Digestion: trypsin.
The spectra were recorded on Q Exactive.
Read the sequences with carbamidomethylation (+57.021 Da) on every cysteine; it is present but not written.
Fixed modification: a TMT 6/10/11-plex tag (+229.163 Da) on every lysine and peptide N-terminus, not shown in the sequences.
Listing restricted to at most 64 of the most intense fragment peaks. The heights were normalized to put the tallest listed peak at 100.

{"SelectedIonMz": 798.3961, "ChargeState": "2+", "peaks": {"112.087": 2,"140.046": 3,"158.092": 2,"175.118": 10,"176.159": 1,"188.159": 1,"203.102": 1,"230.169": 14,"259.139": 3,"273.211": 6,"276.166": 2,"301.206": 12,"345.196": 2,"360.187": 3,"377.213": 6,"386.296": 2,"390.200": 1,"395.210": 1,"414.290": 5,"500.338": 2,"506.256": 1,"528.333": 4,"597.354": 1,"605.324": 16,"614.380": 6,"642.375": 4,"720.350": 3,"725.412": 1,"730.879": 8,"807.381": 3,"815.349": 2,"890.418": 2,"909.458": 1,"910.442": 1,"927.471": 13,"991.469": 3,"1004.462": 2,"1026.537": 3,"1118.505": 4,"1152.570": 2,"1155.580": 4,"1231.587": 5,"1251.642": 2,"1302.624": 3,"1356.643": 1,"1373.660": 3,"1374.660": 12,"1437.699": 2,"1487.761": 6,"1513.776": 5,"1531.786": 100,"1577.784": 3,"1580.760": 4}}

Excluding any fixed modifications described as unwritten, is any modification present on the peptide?
Yes, as follows: oxidation on M5.

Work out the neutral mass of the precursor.
The calculation (m/z − 1.00728) × 2 returns 1594.778 Da.

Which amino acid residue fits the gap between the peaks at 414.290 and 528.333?
Between the peaks lies a gap of 114.043, matching asparagine (N), for which the residue mass is 114.043.

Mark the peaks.
m/z 112.087: R-17 immonium
m/z 158.092: y1-17
m/z 175.118: y1
m/z 230.169: whole tag
m/z 259.139: y2-17
m/z 273.211: a1
m/z 276.166: y2
m/z 301.206: b1
m/z 360.187: y3-17
m/z 377.213: y3
m/z 386.296: a2
m/z 414.290: b2
m/z 500.338: a3
m/z 506.256: y4
m/z 528.333: b3
m/z 605.324: y5
m/z 614.380: a4
m/z 642.375: b4
m/z 720.350: y6
m/z 725.412: b5-64
m/z 807.381: y7
m/z 890.418: y8-64
m/z 927.471: b7-64
m/z 991.469: b7
m/z 1004.462: y9-64
m/z 1026.537: b8-64
m/z 1118.505: y10-64
m/z 1155.580: b9-64
m/z 1231.587: y11-64
m/z 1302.624: b10-18

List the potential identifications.
ALNNM[Oxidation]SDVETTR, 99%

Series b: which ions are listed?
b1, b2, b3, b4 and b7.

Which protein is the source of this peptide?
Armadillo segment polarity protein (NEMVEDRAFT_v1g121854, A7SKL8), residues 187 to 198.

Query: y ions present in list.
y1, y2, y3, y4, y5, y6 and y7.

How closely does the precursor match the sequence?
Compared with the calculated m/z (798.3985), the error amounts to -3.0 ppm.